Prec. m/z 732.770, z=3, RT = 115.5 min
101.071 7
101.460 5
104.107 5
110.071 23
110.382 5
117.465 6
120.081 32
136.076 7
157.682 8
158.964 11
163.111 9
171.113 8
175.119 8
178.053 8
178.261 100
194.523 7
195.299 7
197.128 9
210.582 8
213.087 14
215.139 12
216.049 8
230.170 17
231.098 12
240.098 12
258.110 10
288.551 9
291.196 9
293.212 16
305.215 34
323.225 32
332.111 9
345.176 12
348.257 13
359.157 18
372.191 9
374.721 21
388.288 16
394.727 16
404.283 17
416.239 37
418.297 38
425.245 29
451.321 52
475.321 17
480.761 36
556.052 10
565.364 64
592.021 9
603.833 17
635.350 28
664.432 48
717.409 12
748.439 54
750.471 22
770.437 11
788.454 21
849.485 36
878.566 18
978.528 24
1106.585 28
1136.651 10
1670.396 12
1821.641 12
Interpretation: (tmtpro)-VAC(cam)ITEQVLTLVNK(tmtpro)
Certainty: 99%
Modifications: a TMTpro tag on the N-terminus, carbamidomethylation on C3 and a TMTpro tag on K14; Monoisotopic mass: 2195.2845 Da; Backbone bonds with an ion: 11 of 13; Residues whose order the peaks leave open: V8-L9, T10-L11
Peaks accounted for:
101.071 7 imm Q
101.460 5 n/a
104.107 5 n/a
110.071 23 n/a
110.382 5 n/a
117.465 6 n/a
120.081 32 n/a
136.076 7 n/a
157.682 8 n/a
158.964 11 n/a
163.111 9 n/a
171.113 8 n/a
175.119 8 n/a
178.053 8 n/a
178.261 100 n/a
194.523 7 n/a
195.299 7 n/a
197.128 9 n/a
210.582 8 n/a
213.087 14 n/a
215.139 12 n/a
216.049 8 n/a
230.170 17 n/a
231.098 12 n/a
240.098 12 n/a
258.110 10 n/a
288.551 9 n/a
291.196 9 n/a
293.212 16 n/a
305.215 34 whole tag
323.225 32 n/a
332.111 9 n/a
345.176 12 n/a
348.257 13 n/a
359.157 18 TEQ internal
372.191 9 n/a
374.721 21 n/a
388.288 16 n/a
394.727 16 n/a
404.283 17 b1+
416.239 37 n/a
418.297 38 n/a
425.245 29 n/a
451.321 52 y1+
475.321 17 b2+
480.761 36 n/a
556.052 10 n/a
565.364 64 y2+
592.021 9 n/a
603.833 17 n/a
635.350 28 b3+
664.432 48 y3+
717.409 12 n/a
748.439 54 b4+
750.471 22 n/a
770.437 11 n/a
788.454 21 n/a
849.485 36 b5+
878.566 18 y5+
978.528 24 b6+
1106.585 28 b7+
1136.651 10 n/a
1670.396 12 n/a
1821.641 12 n/a

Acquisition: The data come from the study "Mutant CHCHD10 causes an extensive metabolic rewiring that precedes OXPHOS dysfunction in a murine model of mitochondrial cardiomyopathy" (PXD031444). Organism(s): Mus musculus. Sample details: material: heart. The sample was digested using trypsin. The peptide ions were fragmented by HCD; the mass spectrometer was Orbitrap Fusion Lumos.